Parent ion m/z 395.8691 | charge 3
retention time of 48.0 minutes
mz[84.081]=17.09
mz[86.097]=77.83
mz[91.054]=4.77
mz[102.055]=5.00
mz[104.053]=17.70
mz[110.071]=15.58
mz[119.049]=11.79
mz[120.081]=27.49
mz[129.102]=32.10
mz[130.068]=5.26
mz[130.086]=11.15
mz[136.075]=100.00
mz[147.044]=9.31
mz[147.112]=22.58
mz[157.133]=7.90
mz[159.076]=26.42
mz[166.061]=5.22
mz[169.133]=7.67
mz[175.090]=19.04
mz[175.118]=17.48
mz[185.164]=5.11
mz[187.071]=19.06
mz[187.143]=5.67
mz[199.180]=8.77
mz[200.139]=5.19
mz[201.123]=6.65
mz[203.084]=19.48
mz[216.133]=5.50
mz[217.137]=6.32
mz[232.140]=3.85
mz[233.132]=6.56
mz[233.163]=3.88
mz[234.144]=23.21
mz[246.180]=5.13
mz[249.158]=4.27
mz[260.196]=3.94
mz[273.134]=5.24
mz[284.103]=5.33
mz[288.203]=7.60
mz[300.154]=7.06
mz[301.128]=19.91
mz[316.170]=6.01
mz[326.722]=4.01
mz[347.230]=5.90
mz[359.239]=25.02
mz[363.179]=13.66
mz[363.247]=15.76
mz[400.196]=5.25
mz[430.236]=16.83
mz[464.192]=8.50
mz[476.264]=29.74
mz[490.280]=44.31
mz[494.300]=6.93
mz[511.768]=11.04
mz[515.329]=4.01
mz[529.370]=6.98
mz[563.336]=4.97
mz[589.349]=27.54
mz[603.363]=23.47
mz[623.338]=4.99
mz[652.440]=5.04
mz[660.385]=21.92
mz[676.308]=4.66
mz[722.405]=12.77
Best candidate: YYHVEFLSK
Confidence: 0.99
Also possible: none
Share of listed intensity explained: 44%
Backbone bonds with an ion: 8 of 8
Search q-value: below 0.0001
Neutral mass: 1184.585 Da
Stretches of unproven order: none
Annotated peaks:
ion	m/z
Imm-K-NH3	84.08
Imm-L/I	86.10
Imm-E	102.06
Imm-H	110.07
Imm-F	120.08
y1-H2O	129.10
y1-NH3	130.09
Imm-Y	136.08
y1	147.11
y2-H2O	216.13
y2	234.14
y3	347.23
internal YHV	400.20
y7++	430.24
b3	464.19
y4	494.30
y8++	511.77
y5	623.34
y6	722.41

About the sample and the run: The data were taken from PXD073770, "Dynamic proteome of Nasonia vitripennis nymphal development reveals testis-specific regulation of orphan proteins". Taxonomy: Nasonia vitripennis. The sample was digested using trypsin. Note that the instrument was Q Exactive HF.